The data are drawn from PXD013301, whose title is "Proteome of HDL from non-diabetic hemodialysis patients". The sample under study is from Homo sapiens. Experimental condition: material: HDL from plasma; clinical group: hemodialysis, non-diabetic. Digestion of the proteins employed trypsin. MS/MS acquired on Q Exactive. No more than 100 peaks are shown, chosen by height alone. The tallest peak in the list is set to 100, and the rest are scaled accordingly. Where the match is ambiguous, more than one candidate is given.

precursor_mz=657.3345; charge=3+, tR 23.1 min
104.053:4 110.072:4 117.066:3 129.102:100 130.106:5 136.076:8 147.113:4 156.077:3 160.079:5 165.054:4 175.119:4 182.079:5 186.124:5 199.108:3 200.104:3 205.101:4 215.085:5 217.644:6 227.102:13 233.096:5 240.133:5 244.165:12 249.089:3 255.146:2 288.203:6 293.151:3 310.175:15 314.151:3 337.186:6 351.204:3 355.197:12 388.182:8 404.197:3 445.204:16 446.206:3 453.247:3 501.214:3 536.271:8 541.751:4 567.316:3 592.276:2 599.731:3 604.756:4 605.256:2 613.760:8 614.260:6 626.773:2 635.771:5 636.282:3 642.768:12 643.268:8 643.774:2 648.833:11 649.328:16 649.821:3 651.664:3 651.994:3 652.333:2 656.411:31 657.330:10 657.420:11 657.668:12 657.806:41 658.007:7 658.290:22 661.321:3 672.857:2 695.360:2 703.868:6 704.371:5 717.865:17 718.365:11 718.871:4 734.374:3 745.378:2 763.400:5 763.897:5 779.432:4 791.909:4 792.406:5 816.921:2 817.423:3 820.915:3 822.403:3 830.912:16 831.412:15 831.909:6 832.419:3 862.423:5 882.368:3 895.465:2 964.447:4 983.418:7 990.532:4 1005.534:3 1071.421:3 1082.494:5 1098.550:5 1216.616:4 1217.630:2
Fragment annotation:
y1: 182.079
y2: 310.175
y4: 536.271
y13^2+: 763.400
y14^2+: 820.915
b4: 445.204
b12^2+: 661.321
b13^2+: 717.865
b15^2+: 830.912
y2-NH3: 293.151
b7-H2O^2+: 388.182
b15-NH3^2+: 822.403
a1: 117.066
precursor-NH3^3+: 651.664
precursor^3+: 657.330
internal PEK-H2O: 337.186
internal PEK: 355.197
internal PNHFR: 652.333
immonium H: 110.072
immonium Y: 136.076
b4 isotope: 446.206
precursor-NH3^3+ isotope: 651.994
precursor^3+ isotope: 657.668
precursor^3+ 2nd isotope: 658.007
b13^2+ isotope: 718.365
b13^2+ 2nd isotope: 718.871
y13^2+ isotope: 763.897
b15^2+ isotope: 831.412
b15^2+ 2nd isotope: 831.909
Assignment: [Carbamidomethyl]-SGKDPNHFRPAGLPEKY
Confidence: 0.20
Runners-up: SGK[Carbamidomethyl]DPNHFRPAGLPEKY (0.10)
The doubt is over which residue is modified.